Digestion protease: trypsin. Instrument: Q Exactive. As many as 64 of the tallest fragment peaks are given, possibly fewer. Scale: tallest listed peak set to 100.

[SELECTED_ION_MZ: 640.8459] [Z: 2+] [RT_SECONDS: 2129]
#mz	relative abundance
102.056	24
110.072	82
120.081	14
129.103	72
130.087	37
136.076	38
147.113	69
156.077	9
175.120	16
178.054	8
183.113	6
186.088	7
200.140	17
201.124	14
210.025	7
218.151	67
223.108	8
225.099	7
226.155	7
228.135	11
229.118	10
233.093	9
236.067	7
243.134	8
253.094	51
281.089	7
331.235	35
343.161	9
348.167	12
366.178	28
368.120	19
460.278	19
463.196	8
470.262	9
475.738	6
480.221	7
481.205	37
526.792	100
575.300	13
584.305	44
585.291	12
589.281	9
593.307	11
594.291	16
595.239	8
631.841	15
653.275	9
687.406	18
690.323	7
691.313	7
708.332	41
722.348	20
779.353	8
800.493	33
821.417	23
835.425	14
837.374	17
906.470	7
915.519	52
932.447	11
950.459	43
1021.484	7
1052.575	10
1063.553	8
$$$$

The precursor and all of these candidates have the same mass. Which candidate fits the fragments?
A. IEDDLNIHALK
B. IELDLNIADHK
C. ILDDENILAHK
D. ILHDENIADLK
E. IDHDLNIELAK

It is E, IDHDLNIELAK.

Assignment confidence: near certain
Explained peaks: 526.792 is y9^2, 110.072 is immonium H, 129.103 is y1-H2O, 147.113 is y1, 218.151 is y2, 915.519 is y8, 253.094 is DH internal, 584.305 is y10^2, 950.459 is b8, 708.332 is b6, 481.205 is b4, 130.087 is y1-NH3, 331.235 is y3, 800.493 is y7, 366.178 is b3, 102.056 is immonium E, 821.417 is b7, 460.278 is y4, 368.120 is DHD internal, 687.406 is y6, 200.140 is y2-H2O, 594.291 is b5, 631.841 is p-H2O^2, 201.124 is a2, 575.300 is y10-H2O^2, 348.167 is b3-H2O, 228.135 is LN internal, 932.447 is b8-H2O, 229.118 is b2, 1052.575 is y9, 470.262 is LNIE internal, 343.161 is DLN internal, 1063.553 is b9, 463.196 is b4-H2O, 243.134 is IE internal, 480.221 is HDLN internal, 225.099 is DH-CO internal, 690.323 is b6-H2O, 475.738 is b8^2